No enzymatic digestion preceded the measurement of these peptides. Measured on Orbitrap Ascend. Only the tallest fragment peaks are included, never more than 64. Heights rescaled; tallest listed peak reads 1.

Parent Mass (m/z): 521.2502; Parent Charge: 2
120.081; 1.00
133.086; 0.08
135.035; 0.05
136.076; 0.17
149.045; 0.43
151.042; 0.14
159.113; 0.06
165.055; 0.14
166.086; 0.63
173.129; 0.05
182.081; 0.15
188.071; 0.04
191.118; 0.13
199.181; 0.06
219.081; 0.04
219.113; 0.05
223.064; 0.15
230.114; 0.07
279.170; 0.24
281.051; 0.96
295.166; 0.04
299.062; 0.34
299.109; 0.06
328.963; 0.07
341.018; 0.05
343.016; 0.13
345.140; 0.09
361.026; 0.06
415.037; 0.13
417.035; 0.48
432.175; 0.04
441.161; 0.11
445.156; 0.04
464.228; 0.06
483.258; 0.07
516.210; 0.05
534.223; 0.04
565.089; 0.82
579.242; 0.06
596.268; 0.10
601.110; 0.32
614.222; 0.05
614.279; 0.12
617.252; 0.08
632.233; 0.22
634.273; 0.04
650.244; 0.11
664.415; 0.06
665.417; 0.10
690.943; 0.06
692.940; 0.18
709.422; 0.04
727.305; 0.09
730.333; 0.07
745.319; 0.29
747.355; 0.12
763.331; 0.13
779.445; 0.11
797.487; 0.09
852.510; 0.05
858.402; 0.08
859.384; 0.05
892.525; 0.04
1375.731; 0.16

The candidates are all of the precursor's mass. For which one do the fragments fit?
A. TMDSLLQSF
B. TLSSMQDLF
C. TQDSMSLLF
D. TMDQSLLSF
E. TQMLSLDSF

The answer is C. How many b and y ions match? 1 for A, 3 for B, 7 for C, 1 for D and 2 for E.

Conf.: near certain, 99%
Peak identities: 120.081 -> imm F, 166.086 -> y1, 230.114 -> b2, 279.170 -> y2, 345.140 -> b3, 432.175 -> b4, 632.233 -> b6-H2O, 650.244 -> b6, 745.319 -> b7-H2O, 763.331 -> b7, 858.402 -> b8-H2O, 859.384 -> b8-NH3